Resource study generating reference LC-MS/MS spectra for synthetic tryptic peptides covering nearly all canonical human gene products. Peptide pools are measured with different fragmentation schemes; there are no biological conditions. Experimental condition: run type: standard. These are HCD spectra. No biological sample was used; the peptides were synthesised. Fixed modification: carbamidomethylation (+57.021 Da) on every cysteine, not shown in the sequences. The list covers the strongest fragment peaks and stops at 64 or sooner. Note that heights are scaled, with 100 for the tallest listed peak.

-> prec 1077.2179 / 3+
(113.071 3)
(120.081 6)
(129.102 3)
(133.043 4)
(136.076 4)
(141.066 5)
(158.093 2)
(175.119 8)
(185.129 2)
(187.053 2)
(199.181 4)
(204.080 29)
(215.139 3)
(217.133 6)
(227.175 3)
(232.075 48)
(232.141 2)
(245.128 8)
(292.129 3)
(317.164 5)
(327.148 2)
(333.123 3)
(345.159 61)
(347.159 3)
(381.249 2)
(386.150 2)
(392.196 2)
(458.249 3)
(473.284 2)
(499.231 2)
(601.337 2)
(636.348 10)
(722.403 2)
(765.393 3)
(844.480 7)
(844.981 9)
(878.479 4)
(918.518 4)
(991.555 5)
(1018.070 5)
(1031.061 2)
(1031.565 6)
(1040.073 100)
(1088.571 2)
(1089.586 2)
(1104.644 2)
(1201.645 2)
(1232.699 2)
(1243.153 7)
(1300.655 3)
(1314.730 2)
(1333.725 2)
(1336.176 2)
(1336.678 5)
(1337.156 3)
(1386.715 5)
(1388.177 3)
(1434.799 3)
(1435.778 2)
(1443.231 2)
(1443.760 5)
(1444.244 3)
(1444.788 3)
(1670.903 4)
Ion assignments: y1 +R at 175.119; y2 +G at 232.141; y4 +QL at 473.284; y5 +Y at 636.348; y6 +E at 765.393; y7 +L at 878.479; y8 +L at 991.555; y9 +I at 1104.644; y10 +Q at 1232.699; y12 +TT at 1434.799; y14++ +PR at 844.480; y17++ +PFF at 1040.073; y21++ at 1243.153; y22++ +D at 1300.655; y23++ +A at 1336.176; y24++ +T at 1386.715; b2 +CA at 232.075; b3 +L at 345.159; b4 +L at 458.249; b25++ at 1443.231; y1-NH3 at 158.093; y14-NH3 at 1670.903; y17-H2O++ at 1031.061; y17-NH3++ at 1031.565; y18-H2O++ at 1088.571; b3-H2O at 327.148; a1 at 133.043; a2 at 204.080; a3 at 317.164; int(AL) at 185.129; int(LL-CO) at 199.181; int(LT) at 215.139; int(PF-CO) at 217.133; int(LL) at 227.175; int(PF) at 245.128; int(YQ) at 292.129; int(PFF) at 392.196; immonium F at 120.081; immonium Y at 136.076; y14++ 13C at 844.981; y23++ 13C at 1336.678
ID: CALLTADSFGDPFFPRTTQILLEYQLGR
Certainty: near certain, 99%
Elemental formula: C147H225N37O43S; Precursor mass error: +1.3 ppm; Matched intensity: 86%; Backbone bonds with an ion: 19 of 27; Measured neutral mass: 3228.632 Da; Residues whose order the peaks leave open: C1-A2, S8-D11, P12-F14, P15-R16